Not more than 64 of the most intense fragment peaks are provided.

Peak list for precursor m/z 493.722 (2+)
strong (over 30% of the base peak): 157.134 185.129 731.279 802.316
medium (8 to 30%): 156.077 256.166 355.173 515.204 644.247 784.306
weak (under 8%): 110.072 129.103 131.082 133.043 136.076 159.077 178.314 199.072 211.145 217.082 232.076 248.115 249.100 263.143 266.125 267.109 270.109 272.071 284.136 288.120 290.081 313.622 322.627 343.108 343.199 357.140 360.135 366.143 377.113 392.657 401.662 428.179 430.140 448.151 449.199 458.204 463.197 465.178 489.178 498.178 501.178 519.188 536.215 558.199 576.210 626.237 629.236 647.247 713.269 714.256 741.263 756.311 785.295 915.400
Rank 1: ALASEC[Carbamidomethyl]AQH
Confidence: secure
Runners-up: nothing close
Mods: carbamidomethylation on C6 | Molecular formula: C39H63N13O15S | Calculated monoisotopic mass: 985.4287 Da | Organism: Homo sapiens | Precursor neutral mass: 985.429 Da | Cleavage: one end was not made by the enzyme
Labelled peaks: 156.077 [y1]; 284.136 [y2]; 355.173 [y3]; 515.204 [y4]; 644.247 [y5]; 322.627 [y5^2]; 731.279 [y6]; 366.143 [y6^2]; 802.316 [y7]; 401.662 [y7^2]; 915.400 [y8]; 458.204 [y8^2]; 185.129 [b2]; 256.166 [b3]; 343.199 [b4]; 266.125 [y2-H2O]; 267.109 [y2-NH3]; 498.178 [y4-NH3]; 626.237 [y5-H2O]; 313.622 [y5-H2O^2]; 713.269 [y6-H2O]; 714.256 [y6-NH3]; 357.140 [y6-H2O^2]; 784.306 [y7-H2O]; 785.295 [y7-NH3]; 392.657 [y7-H2O^2]; 449.199 [y8-H2O^2]; 157.134 [a2]; 131.082 [internal AS-CO]; 159.077 [internal AS]; 199.072 [internal SE-H2O]; 217.082 [internal SE]; 232.076 [internal C[Carbamidomethyl]A]; 270.109 [internal ASE-H2O]; 272.071 [internal EC[Carbamidomethyl]-H2O]; 288.120 [internal ASE]; 290.081 [internal EC[Carbamidomethyl]]; 360.135 [internal C[Carbamidomethyl]AQ]; 377.113 [internal SEC[Carbamidomethyl]]; 448.151 [internal ASEC[Carbamidomethyl]]; 489.178 [internal EC[Carbamidomethyl]AQ]; 110.072 [Imm-H]; 133.043 [Imm-C(cam)]

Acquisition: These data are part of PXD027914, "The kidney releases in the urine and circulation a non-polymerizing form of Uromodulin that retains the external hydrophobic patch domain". The sample analysed here came from Homo sapiens. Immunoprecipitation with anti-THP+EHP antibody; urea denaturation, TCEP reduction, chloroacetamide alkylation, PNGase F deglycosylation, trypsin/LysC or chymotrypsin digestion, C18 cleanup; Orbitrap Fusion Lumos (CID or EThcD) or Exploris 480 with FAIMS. Sample details: method: Orbitrap Fusion Lumos, trypsin digest, EThcD. The digesting enzyme was trypsin. The spectra were recorded with HCD fragmentation.